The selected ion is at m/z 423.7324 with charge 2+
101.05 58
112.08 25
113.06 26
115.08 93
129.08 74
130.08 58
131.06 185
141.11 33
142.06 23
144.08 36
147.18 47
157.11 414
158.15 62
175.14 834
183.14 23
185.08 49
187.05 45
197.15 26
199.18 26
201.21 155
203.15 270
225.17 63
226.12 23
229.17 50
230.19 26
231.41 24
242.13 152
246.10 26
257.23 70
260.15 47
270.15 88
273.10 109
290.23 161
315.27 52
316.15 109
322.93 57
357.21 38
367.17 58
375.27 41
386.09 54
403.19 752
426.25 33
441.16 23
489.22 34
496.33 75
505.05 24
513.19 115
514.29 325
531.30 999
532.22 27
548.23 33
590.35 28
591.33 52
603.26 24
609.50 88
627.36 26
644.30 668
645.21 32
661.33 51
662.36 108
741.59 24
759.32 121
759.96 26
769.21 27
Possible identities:
#1 SDISSIPK (very strong, 99%)
Formula: C36H63N9O14
Intensity explained: 60%
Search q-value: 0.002
Precursor neutral mass: 845.450 Da
Residues whose order the peaks leave open: none
Identified fragments:
* 147.18 = y1
* 357.21 = y3
* 531.30 = y5
* 644.30 = y6
* 759.32 = y7
* 203.15 = b2
* 316.15 = b3
* 403.19 = b4
* 603.26 = b6
* 129.08 = y1-H2O
* 426.25 = y4-H2O
* 513.19 = y5-H2O
* 514.29 = y5-NH3
* 627.36 = y6-NH3
* 185.08 = b2-H2O
* 175.14 = a2
* 532.22 = y5 iso1
* 645.21 = y6 iso1

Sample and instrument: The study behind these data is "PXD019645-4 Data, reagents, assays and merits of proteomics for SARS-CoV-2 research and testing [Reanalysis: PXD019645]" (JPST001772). The digest was prepared with trypsin. Spectrometer: Orbitrap Fusion Lumos. Fragment masses are of low resolution, good to about 0.5 m/z.